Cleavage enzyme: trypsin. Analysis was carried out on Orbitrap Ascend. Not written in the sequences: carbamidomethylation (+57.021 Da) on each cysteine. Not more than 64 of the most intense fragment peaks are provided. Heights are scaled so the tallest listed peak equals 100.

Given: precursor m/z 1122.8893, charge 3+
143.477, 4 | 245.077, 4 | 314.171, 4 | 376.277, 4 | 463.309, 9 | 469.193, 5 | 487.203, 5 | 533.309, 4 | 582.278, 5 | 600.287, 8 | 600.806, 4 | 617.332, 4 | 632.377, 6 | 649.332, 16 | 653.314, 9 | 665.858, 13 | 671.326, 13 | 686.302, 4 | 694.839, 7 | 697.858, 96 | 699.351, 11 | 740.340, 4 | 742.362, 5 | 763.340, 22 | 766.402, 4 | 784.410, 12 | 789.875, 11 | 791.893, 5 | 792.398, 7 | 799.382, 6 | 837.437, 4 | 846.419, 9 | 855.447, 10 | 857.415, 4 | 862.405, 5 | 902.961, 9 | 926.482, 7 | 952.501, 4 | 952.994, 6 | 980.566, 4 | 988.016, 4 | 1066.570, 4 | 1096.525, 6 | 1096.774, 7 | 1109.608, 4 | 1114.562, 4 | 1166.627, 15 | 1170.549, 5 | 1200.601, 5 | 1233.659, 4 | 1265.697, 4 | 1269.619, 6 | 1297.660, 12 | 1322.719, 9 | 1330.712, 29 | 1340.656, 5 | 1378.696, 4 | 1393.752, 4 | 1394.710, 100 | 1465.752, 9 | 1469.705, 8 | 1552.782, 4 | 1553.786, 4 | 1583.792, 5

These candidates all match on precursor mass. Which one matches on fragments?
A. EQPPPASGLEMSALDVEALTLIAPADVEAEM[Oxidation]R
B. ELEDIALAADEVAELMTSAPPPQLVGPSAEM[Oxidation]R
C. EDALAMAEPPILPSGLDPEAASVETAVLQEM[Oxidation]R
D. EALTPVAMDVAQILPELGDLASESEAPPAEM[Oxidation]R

The answer is B.

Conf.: almost certain, 99%
Identified fragments: 245.077 (int. ED); 314.171 (int. AEL); 469.193 (b4-H2O); 487.203 (b4); 533.309 (int. PPPQL); 582.278 (b5-H2O); 600.287 (b5); 600.806 (y11^2); 617.332 (y12-CH4SO^2); 632.377 (int. PPPQLV); 649.332 (y12^2); 653.314 (b6-H2O); 665.858 (y13-CH4SO^2); 671.326 (b6); 697.858 (y13^2); 763.340 (y7); 766.402 (b7-H2O); 784.410 (b7); 837.437 (b8-H2O); 855.447 (b8); 862.405 (y8); 926.482 (b9); 1170.549 (b11); 1200.601 (y11); 1233.659 (y12-CH4SO); 1269.619 (b12); 1297.660 (y12); 1330.712 (y13-CH4SO); 1340.656 (b13); 1394.710 (y13); 1465.752 (y14); 1469.705 (b14); 1552.782 (y15); 1553.786 (y15 13C)